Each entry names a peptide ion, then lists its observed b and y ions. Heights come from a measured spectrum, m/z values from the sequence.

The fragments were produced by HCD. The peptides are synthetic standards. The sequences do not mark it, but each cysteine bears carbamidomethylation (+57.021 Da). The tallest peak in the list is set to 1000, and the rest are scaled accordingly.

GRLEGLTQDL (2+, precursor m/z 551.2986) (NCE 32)
132.102 <350> (y1+)
214.130 <60> (b2+)
247.129 <390> (y2+)
327.214 <30> (b3+)
364.208 <110> (b7++)
375.187 <60> (y3+)
456.257 <250> (b4+)
476.235 <30> (y4+)
485.751 <60> (b9++)
513.278 <260> (b5+)
626.362 <1000> (b6+)
727.410 <500> (b7+)
855.468 <460> (b8+)
970.495 <480> (b9+)

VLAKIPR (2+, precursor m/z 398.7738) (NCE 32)
175.119 <50> (y1+)
213.160 <170> (b2+)
257.179 <80> (y4++)
272.172 <160> (y2+)
284.197 <10> (b3+)
292.698 <140> (y5++)
349.240 <220> (y6++)
385.256 <210> (y3+)
513.351 <280> (y4+)
584.388 <1000> (y5+)
697.472 <150> (y6+)

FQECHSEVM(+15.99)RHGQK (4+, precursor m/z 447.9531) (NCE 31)
147.113 <483> (y1+)
275.171 <34> (y2+)
276.134 <448> (b2+)
313.180 <34> (y5++)
332.193 <207> (y3+)
351.637 <69> (b5++)
386.698 <69> (y6++)
405.177 <69> (b3+)
408.868 <172> (y10+++)
436.232 <207> (y7++)
462.212 <448> (y11+++)
469.252 <138> (y4+)
500.753 <138> (y8++)
505.226 <448> (y12+++)
544.269 <1000> (y9++)
547.912 <241> (y13+++)
548.233 <207> (b13+++)
612.799 <586> (y10++)
625.353 <69> (y5+)
692.814 <310> (y11++)
757.335 <69> (y12++)
757.817 <69> (b12++)
772.388 <69> (y6+)

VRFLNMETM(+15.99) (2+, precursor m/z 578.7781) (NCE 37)
166.053 <1000> (y1+)
256.177 <50> (b2+)
267.101 <440> (y2+)
403.245 <40> (b3+)
516.329 <90> (b4+)
630.372 <350> (b5+)
761.413 <200> (b6+)
890.455 <440> (b7+)
991.503 <50> (b8+)